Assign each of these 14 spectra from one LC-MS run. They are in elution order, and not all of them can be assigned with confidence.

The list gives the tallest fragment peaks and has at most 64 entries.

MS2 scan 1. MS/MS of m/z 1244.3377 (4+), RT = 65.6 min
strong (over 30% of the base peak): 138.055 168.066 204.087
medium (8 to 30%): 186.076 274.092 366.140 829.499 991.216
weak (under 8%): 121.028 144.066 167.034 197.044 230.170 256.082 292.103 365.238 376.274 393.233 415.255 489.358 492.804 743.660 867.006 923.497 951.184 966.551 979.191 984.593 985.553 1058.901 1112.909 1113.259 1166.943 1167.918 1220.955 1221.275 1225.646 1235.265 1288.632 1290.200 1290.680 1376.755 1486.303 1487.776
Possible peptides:
1. [+229.1629]-YPHK[+229.1629]PEIN[+2204.7724]YTTHPGADLK[+229.1629] with an M+1 precursor | highly likely
Modified residues: a TMT 6/10/11-plex tag on the N-terminus, a TMT 6/10/11-plex tag on K4, an N-glycan of composition HexNAc4Hex5NeuAc2 on N8 and a TMT 6/10/11-plex tag on K18
Formula: C203[13C]12H337N34[15N]3O95
Taxon: Felis catus
Neutral mass: 4973.322 Da (M+1 peak)
Residues the ladder does not order: P2-K4, P5-T11, P13-D16
Ions assigned:
ion	m/z
HexNAc fragment oxonium	138.055
HexNAc fragment oxonium	144.066
HexNAc-2H2O oxonium	168.066
HexNAc-H2O oxonium	186.076
HexNAc oxonium	204.087
cleaved tag	230.170
NeuAc-H2O oxonium	274.092
NeuAc oxonium	292.103
a1	365.238
HexHexNAc oxonium	366.140
y1	376.274
b1	393.233
y6(2+)	415.255
y2	489.358
b4(2+)	492.804
Y1(4+)	743.660
y6	829.499
y7	966.551
b4	984.593
Y1(3+)	991.216
Y2(3+)	1058.901
Y3(3+)	1112.909
Y4(3+)	1166.943
Y5(3+)	1220.955
Y1(2+)	1486.303

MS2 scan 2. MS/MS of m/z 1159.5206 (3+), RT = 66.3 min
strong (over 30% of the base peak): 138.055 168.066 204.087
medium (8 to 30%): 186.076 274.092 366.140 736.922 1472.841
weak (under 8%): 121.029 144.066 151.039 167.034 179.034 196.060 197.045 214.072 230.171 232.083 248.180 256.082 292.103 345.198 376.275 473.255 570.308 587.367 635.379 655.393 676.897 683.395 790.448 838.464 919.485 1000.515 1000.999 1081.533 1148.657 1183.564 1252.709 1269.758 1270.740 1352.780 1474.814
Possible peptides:
1. [+229.1629]-DQPIPN[+2204.7724]K[+229.1629] with an M+2 precursor | highly likely
Modified residues: a TMT 6/10/11-plex tag on the N-terminus, an N-glycan of composition HexNAc4Hex5NeuAc2 on N6 and a TMT 6/10/11-plex tag on K7
Formula: C135[13C]8H234N18[15N]2O77
Taxon: Felis catus
Neutral mass: 3475.540 Da (M+2 peak)
Residues the ladder does not order: P5-N6
Ions assigned:
ion	m/z
HexNAc fragment oxonium	138.055
HexNAc fragment oxonium	144.066
HexNAc-2H2O oxonium	168.066
HexNAc-H2O oxonium	186.076
HexNAc oxonium	204.087
cleaved tag	230.171
NeuAc-H2O oxonium	274.092
NeuAc oxonium	292.103
b1	345.198
HexHexNAc oxonium	366.140
y1	376.275
b2	473.255
b3	570.308
y3	587.367
Y0(2+)	635.379
a4	655.393
b4	683.395
Y1(2+)	736.922
Y2(2+)	838.464
Y3(2+)	919.485
Y4(2+)	1000.515
Y5(2+)	1081.533
Y0	1269.758
Y1	1472.841

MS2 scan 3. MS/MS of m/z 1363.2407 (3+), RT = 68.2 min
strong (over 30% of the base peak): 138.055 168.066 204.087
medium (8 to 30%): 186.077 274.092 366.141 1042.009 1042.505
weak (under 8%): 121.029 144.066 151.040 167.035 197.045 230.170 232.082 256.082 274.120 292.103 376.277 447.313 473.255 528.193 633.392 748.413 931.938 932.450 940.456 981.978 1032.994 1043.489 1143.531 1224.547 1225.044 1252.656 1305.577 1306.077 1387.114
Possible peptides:
1. [+229.1629]-ENTGGNNSEDWAK[+229.1629] with an N-glycan of about 2206 Da, composition not settled, taking the precursor as the M+2 isotope peak | highly likely
Neutral mass: 4086.700 Da
Ions assigned:
ion	m/z
HexNAc fragment oxonium	138.055
HexNAc fragment oxonium	144.066
HexNAc-2H2O oxonium	168.066
HexNAc-H2O oxonium	186.077
HexNAc oxonium	204.087
cleaved tag	230.170
NeuAc-H2O oxonium	274.092
NeuAc oxonium	292.103
HexHexNAc oxonium	366.141
y1	376.277
y2	447.313
b2	473.255
Hex2HexNAc oxonium	528.193
y3	633.392
y4	748.413
Y0(2+)	940.456
Y1(2+)	1042.009
Y1(2+) 13C	1042.505
Y2(2+)	1143.531

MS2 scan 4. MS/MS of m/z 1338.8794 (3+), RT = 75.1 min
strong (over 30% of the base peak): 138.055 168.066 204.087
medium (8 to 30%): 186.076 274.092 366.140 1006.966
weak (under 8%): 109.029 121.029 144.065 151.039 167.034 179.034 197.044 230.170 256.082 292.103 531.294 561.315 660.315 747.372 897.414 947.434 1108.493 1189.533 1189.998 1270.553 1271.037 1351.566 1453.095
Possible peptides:
1. [+229.1629]-VSDEN[+2204.7724]SSDADWVTR | highly likely
Modified residues: a TMT 6/10/11-plex tag on the N-terminus and an N-glycan of composition HexNAc4Hex5NeuAc2 on N5
Formula: C156[13C]4H253N26[15N]O91
Precursor mass error: +1.5 ppm
Taxon: Felis catus
Neutral mass: 4013.616 Da
Residues the ladder does not order: V1-D3, E4-D8, A9-D10, W11-R14
Ions assigned:
ion	m/z
HexNAc fragment oxonium	138.055
HexNAc fragment oxonium	144.065
HexNAc-2H2O oxonium	168.066
HexNAc-H2O oxonium	186.076
HexNAc oxonium	204.087
cleaved tag	230.170
NeuAc-H2O oxonium	274.092
NeuAc oxonium	292.103
HexHexNAc oxonium	366.140
b3	531.294
y4	561.315
y6	747.372
Y1(2+)	1006.966
Y2(2+)	1108.493
Y3(2+)	1189.533
Y4(2+)	1270.553
Y5(2+)	1351.566

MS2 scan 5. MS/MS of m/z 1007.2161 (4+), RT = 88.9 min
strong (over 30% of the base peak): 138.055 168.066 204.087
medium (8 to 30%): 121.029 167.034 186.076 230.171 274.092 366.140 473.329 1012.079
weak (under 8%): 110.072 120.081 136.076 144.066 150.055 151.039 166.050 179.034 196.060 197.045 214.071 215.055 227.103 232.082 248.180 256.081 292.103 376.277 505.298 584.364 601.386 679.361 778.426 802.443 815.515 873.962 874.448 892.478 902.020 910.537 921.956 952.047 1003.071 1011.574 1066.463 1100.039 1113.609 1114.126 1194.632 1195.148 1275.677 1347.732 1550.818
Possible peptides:
1. [+229.1629]-FQSSVN[+2204.7724]LTIQPK[+229.1629] with an M+1 precursor | highly likely
Modified residues: a TMT 6/10/11-plex tag on the N-terminus, an N-glycan of composition HexNAc4Hex5NeuAc2 on N6 and a TMT 6/10/11-plex tag on K12
Formula: C161[13C]8H276N24[15N]2O84
Taxon: Felis catus
Neutral mass: 4024.835 Da (M+1 peak)
Residues the ladder does not order: F1-Q2, T8-I9
Ions assigned:
ion	m/z
imm(F)	120.081
HexNAc fragment oxonium	138.055
HexNAc fragment oxonium	144.066
HexNAc-2H2O oxonium	168.066
HexNAc-H2O oxonium	186.076
HexNAc oxonium	204.087
cleaved tag	230.171
NeuAc-H2O oxonium	274.092
NeuAc oxonium	292.103
HexHexNAc oxonium	366.140
y1	376.277
y2	473.329
b2	505.298
y3-NH3	584.364
y3	601.386
b4	679.361
b5	778.426
y5	815.515
b6-H2O	874.448
b6	892.478
Y0(2+)	910.537
Y1(2+)	1012.079
Y2(2+)	1113.609
Y3(2+)	1194.632
Y4(2+)	1275.677
b10	1347.732

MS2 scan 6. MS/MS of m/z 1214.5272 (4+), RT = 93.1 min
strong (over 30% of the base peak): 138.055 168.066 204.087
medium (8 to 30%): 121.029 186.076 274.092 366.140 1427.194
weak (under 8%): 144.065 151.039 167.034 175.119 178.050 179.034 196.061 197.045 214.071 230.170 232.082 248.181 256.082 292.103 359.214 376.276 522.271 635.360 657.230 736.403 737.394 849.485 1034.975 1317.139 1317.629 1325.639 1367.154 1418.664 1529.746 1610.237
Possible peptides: unassigned
Neutral mass: 4854.080 Da

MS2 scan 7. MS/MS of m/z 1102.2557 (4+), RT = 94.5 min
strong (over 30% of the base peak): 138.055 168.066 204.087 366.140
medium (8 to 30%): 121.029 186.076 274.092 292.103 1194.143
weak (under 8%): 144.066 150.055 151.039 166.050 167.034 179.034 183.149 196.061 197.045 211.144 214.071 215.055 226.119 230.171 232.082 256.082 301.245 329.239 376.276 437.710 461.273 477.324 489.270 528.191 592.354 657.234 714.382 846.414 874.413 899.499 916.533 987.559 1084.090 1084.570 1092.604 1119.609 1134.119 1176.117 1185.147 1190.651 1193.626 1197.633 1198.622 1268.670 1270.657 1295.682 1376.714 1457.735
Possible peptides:
1. [+229.1629]-VC[+57.0215]PQC[+57.0215]PLLAPLNDTK[+229.1629] carrying about 2222 Da of N-glycan of unsettled composition | highly likely
Neutral mass: 4404.994 Da
Ions assigned:
ion	m/z
HexNAc fragment oxonium	138.055
HexNAc fragment oxonium	144.066
HexNAc-2H2O oxonium	168.066
PL-CO internal	183.149
HexNAc-H2O oxonium	186.076
HexNAc oxonium	204.087
PL internal	211.144
PQ internal	226.119
cleaved tag	230.171
NeuAc-H2O oxonium	274.092
NeuAc oxonium	292.103
a1	301.245
b1	329.239
HexHexNAc oxonium	366.140
y1	376.276
a2	461.273
y2	477.324
b2	489.270
Hex2HexNAc oxonium	528.191
y3	592.354
HexHexNAcNeuAc oxonium	657.234
b4	714.382
a5	846.414
b5	874.413
y6-NH3	899.499
y6	916.533
Y0(2+)	1092.604
Y1(2+)	1194.143
b8	1197.633
b9	1268.670
Y2(2+)	1295.682
Y3(2+)	1376.714
Y4(2+)	1457.735

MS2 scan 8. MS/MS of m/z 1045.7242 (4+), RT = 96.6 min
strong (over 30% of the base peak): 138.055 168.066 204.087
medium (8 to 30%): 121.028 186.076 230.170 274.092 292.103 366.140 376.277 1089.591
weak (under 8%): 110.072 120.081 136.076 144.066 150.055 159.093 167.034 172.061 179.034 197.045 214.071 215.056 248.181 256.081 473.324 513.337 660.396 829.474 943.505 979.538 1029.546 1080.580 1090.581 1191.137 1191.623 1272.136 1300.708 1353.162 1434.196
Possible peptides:
1. [+229.1629]-N[+2204.7724]LSMPLFPADFHK[+229.1629] | highly likely
Modified residues: a TMT 6/10/11-plex tag on the N-terminus, an N-glycan of composition HexNAc4Hex5NeuAc2 on N1 and a TMT 6/10/11-plex tag on K13
Formula: C171[13C]8H281N25[15N]2O83S
Precursor mass error: +3.6 ppm
Taxon: Felis catus
Neutral mass: 4178.868 Da
Residues the ladder does not order: N1-M4, P5-L6, P8-D10
Ions assigned:
ion	m/z
imm(H)	110.072
imm(F)	120.081
HexNAc fragment oxonium	138.055
HexNAc fragment oxonium	144.066
HexNAc-2H2O oxonium	168.066
HexNAc-H2O oxonium	186.076
HexNAc oxonium	204.087
cleaved tag	230.170
NeuAc-H2O oxonium	274.092
NeuAc oxonium	292.103
HexHexNAc oxonium	366.140
y1	376.277
y2	513.337
y3	660.396
y6	943.505
Y1(2+)	1089.591
y7	1090.581
Y2(2+)	1191.137
Y3(2+)	1272.136
y9	1300.708
Y4(2+)	1353.162
Y5(2+)	1434.196

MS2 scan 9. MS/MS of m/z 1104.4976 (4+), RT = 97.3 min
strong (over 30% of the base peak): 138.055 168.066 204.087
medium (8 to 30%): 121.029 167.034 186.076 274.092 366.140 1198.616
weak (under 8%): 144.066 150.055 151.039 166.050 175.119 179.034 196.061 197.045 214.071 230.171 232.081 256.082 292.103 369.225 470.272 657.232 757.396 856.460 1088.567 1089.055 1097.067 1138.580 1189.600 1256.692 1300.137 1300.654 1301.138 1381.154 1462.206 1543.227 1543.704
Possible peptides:
1. [+229.1629]-FTNETDSTVIVTWTPPR plus an N-glycan near 2222 Da; its composition is open | highly likely
Neutral mass: 4413.961 Da
Ions assigned:
ion	m/z
HexNAc fragment oxonium	138.055
HexNAc fragment oxonium	144.066
HexNAc-2H2O oxonium	168.066
y1	175.119
HexNAc-H2O oxonium	186.076
HexNAc oxonium	204.087
cleaved tag	230.171
NeuAc-H2O oxonium	274.092
NeuAc oxonium	292.103
HexHexNAc oxonium	366.140
y3	369.225
y4	470.272
HexHexNAcNeuAc oxonium	657.232
y6	757.396
y7	856.460
Y0(2+)	1097.067
Y1(2+)	1198.616
y11	1256.692
Y2(2+)	1300.137
Y3(2+)	1381.154
Y4(2+)	1462.206
Y5(2+)	1543.227

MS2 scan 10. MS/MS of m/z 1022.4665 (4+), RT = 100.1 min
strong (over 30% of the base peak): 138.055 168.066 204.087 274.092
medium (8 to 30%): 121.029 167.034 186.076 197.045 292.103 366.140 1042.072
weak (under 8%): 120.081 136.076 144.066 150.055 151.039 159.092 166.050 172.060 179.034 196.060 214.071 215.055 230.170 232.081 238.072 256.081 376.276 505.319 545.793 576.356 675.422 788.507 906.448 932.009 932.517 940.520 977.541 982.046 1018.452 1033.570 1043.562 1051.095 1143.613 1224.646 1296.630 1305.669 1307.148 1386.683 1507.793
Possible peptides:
1. [+229.1629]-GN[+2204.7724]QSLFTDLVAEK[+229.1629] with an M+2 precursor | highly likely
Modified residues: a TMT 6/10/11-plex tag on the N-terminus, an N-glycan of composition HexNAc4Hex5NeuAc2 on N2 and a TMT 6/10/11-plex tag on K13
Formula: C162[13C]8H276N24[15N]2O87
Taxon: Felis catus
Neutral mass: 4085.837 Da (M+2 peak)
Residues the ladder does not order: G1-D8
Ions assigned:
ion	m/z
imm(F)	120.081
HexNAc fragment oxonium	138.055
HexNAc fragment oxonium	144.066
HexNAc-2H2O oxonium	168.066
HexNAc-H2O oxonium	186.076
HexNAc oxonium	204.087
cleaved tag	230.170
NeuAc-H2O oxonium	274.092
NeuAc oxonium	292.103
HexHexNAc oxonium	366.140
y1	376.276
y2	505.319
y3	576.356
y4	675.422
y5	788.507
Y0(2+)	940.520
Y1(2+)	1042.072
Y2(2+)	1143.613
Y3(2+)	1224.646
Y4(2+)	1305.669
Y5(2+)	1386.683

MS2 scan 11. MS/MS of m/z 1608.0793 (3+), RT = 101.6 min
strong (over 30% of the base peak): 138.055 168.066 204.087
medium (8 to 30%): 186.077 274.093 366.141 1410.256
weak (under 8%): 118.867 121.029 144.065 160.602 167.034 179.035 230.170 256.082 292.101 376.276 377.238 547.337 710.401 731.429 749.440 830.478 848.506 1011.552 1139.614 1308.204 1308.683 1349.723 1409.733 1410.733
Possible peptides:
1. [+229.1629]-FATLSVYQPLAGN[+2204.7724]NSIYGNK[+229.1629] with an M+2 precursor | highly likely
Modified residues: a TMT 6/10/11-plex tag on the N-terminus, an N-glycan of composition HexNAc4Hex5NeuAc2 on N13 and a TMT 6/10/11-plex tag on K20
Formula: C198[13C]8H325N33[15N]2O95
Taxon: Felis catus
Neutral mass: 4821.216 Da (M+2 peak)
Residues the ladder does not order: A2-S5, P9-I16, G18-N19
Ions assigned:
ion	m/z
HexNAc fragment oxonium	138.055
HexNAc fragment oxonium	144.065
HexNAc-2H2O oxonium	168.066
HexNAc-H2O oxonium	186.077
HexNAc oxonium	204.087
cleaved tag	230.170
NeuAc-H2O oxonium	274.093
NeuAc oxonium	292.101
HexHexNAc oxonium	366.141
y1	376.276
b1	377.238
y3	547.337
y4	710.401
b5-H2O	731.429
b5	749.440
b6	848.506
b7	1011.552
b8	1139.614
Y0(2+)	1308.204
Y1(2+)	1409.733

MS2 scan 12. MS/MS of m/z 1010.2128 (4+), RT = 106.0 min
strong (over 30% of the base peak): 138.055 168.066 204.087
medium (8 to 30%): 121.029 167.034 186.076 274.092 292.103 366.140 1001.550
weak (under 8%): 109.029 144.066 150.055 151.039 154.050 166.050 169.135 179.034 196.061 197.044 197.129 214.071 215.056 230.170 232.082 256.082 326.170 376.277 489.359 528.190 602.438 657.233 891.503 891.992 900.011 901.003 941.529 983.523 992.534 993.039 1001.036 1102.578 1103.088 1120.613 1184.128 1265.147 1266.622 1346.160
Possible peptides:
1. [+229.1629]-NTNFNFTELLK[+229.1629] plus an N-glycan near 2239 Da; its composition is open | highly likely
Neutral mass: 4036.822 Da
Ions assigned:
ion	m/z
HexNAc fragment oxonium	138.055
HexNAc fragment oxonium	144.066
HexNAc-2H2O oxonium	168.066
HexNAc-H2O oxonium	186.076
HexNAc oxonium	204.087
cleaved tag	230.170
HexHexNAc oxonium	366.140
y1	376.277
y2	489.359
Hex2HexNAc oxonium	528.190
y3	602.438
Y0(2+)	900.011
Y1(2+)	1001.550
Y2(2+)	1103.088
Y3(2+)	1184.128
Y4(2+)	1265.147
Y5(2+)	1346.160

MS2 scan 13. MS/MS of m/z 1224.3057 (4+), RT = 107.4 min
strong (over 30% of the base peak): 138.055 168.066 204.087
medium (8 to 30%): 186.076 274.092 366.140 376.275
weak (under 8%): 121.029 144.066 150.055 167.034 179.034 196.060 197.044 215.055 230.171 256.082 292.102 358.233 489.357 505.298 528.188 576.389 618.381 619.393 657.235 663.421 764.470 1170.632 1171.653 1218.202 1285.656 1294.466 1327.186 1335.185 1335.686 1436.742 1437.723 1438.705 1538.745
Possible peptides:
1. [+229.1629]-GAFISNFSMTVDGTTFTSSIK[+229.1629] carrying about 2223 Da of N-glycan of unsettled composition, taking the precursor as the M+2 isotope peak | highly likely
Neutral mass: 4893.194 Da
Ions assigned:
ion	m/z
HexNAc fragment oxonium	138.055
HexNAc fragment oxonium	144.066
HexNAc-2H2O oxonium	168.066
HexNAc-H2O oxonium	186.076
HexNAc oxonium	204.087
cleaved tag	230.171
b2	358.233
HexHexNAc oxonium	366.140
y1	376.275
y2	489.357
b3	505.298
Hex2HexNAc oxonium	528.188
y3	576.389
b4	618.381
y4	663.421
y5	764.470
b10	1285.656
Y0(2+)	1335.185
Y0(2+) 13C	1335.686
Y1(2+)	1436.742
b13-H2O	1538.745

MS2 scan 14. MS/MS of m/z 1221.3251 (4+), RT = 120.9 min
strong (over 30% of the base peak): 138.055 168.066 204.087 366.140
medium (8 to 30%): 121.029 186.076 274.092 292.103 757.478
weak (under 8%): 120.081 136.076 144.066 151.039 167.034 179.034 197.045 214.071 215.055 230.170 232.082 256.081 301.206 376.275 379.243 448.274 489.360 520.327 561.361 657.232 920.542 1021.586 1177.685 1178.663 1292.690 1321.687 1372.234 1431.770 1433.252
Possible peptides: no peptide assigned
Neutral mass: 4881.271 Da

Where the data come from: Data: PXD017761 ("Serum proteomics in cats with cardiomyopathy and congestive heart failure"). Sample origin: Felis catus. The sample: material: serum. The digestion used trypsin. Acquisition instrument: Q Exactive.